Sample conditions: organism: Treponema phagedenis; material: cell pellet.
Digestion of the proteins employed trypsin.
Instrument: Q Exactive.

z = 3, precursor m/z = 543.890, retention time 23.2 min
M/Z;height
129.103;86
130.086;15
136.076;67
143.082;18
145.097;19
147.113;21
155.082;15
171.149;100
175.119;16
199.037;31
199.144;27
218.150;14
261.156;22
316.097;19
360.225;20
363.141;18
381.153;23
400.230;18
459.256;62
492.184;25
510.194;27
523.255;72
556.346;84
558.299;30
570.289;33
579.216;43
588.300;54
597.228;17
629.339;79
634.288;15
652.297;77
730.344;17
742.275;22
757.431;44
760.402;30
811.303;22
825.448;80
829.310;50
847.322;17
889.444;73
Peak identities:
- 129.103: y1-18
- 130.086: y1-17
- 136.076: immonium Y
- 147.113: y1
- 218.150: y2
- 363.141: b3-18
- 381.153: b3
- 459.256: y5-64
- 492.184: b4-18
- 510.194: b4
- 523.255: y5
- 579.216: b5-18
- 588.300: y6-64
- 597.228: b5
- 634.288: y6-18
- 652.297: y6
- 742.275: b13^2+
- 829.310: b7-18
- 847.322: b7
Peptide candidates:
1. ENHESYSMESAM[Oxidation]AK 99%
Molecular formula: C65H100N18O27S2
Calculated mass: 1628.6447 Da
Share of listed intensity explained: 48%
Backbone bonds with an ion: 8 of 13
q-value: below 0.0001
Source protein: Cyclohex-1-ene-1-carbonyl-CoA dehydrogenase (FUT82_13575, A0A0B7GZ80)
Observed mass: 1628.648 Da